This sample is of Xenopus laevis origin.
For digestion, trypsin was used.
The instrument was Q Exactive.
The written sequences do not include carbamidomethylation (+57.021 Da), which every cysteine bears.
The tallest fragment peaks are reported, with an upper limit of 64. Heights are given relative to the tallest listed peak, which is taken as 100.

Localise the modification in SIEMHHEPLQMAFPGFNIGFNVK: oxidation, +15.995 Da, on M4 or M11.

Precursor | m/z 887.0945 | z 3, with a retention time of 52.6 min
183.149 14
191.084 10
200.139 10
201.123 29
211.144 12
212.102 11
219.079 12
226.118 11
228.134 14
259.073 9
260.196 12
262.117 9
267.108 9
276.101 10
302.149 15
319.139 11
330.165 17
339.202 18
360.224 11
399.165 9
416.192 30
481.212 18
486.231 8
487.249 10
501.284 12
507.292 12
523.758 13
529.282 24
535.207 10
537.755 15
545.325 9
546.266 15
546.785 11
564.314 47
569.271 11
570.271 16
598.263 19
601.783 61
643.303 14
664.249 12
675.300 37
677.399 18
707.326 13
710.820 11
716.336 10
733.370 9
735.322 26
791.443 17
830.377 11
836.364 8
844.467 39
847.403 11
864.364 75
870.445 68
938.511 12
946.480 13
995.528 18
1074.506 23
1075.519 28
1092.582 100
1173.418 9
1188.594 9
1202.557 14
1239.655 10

Placement on M11 fits b10^2 at 601.783, b6 at 735.322 and b7 at 864.364; placement on M4 does not. With the modification at M11, the peptide reads SIEMHHEPLQM[Oxidation]AFPGFNIGFNVK.

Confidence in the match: 0.99
Peak assignments:
1092.58 → y10
864.36 → b7
601.78 → b10^2
564.31 → y5
675.30 → b11^2
416.19 → int PGFN
201.12 → b2
735.32 → b6
1074.51 → b9
598.26 → b5
481.21 → b8^2
677.40 → y6
339.20 → y6^2
995.53 → y9
330.17 → b3
791.44 → y7
570.27 → a5
537.76 → b9^2
302.15 → int FPG
1202.56 → b10
183.15 → int PL-CO
228.13 → int NI
707.33 → a6
219.08 → int M[Oxidation]A
938.51 → y8
507.29 → y4
211.14 → int PL
710.82 → b12^2
319.14 → int GFN
360.22 → y3
1239.66 → y11
535.21 → int EMHH
200.14 → int NI-CO
191.08 → int M[Oxidation]A-CO
276.10 → int QM[Oxidation]
262.12 → int FN
267.11 → int HE